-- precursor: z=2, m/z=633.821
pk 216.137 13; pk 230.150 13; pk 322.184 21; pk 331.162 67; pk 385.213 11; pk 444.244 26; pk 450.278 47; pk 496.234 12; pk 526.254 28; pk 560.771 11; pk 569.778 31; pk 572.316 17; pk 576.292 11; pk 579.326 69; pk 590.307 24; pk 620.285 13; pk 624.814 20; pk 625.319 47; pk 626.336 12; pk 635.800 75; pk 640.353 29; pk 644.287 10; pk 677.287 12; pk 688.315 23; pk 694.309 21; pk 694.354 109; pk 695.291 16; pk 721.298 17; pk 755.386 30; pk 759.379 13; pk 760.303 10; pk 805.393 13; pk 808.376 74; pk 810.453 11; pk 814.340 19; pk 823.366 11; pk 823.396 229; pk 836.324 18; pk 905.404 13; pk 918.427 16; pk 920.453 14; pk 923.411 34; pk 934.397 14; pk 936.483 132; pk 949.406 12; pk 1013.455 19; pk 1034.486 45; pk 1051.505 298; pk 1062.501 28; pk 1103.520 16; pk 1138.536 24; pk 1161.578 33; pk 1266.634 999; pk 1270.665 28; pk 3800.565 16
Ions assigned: 450.278 y(3) +FRK, 579.326 y(4) +E, 694.354 y(5) +D, 823.396 y(6) +E, 936.483 y(7) +I, 1051.505 y(8) +D, 526.254 y(8)^2, 590.307 y(9)^2 +K, 216.137 b(2) +SK, 331.162 b(3) +D, 444.244 b(4) +I, 688.315 b(6) +ED, 560.771 b(9)^2 +EFR, 805.393 y(6)-H2O, 1034.486 y(8)-NH3, 1161.578 y(9)-H2O, 1103.520 b(9)-NH3, 624.814 prec-H2O^2, 625.319 prec-NH3^2, 1266.634 prec
Candidate peptides:
1. SKDIEDEFRK: 99%
Molecular formula: C54H87N15O20; Explained intensity: 76%; Cleavages seen: 8 of 9; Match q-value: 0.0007; Residues the ladder does not order: F8-R9

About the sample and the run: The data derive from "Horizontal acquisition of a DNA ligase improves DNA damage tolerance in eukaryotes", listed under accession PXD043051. Derived from Adineta vaga. Experimental condition: material: whole animal soluble protein extract. The sample was digested using trypsin. Spectrometer: timsTOF Pro.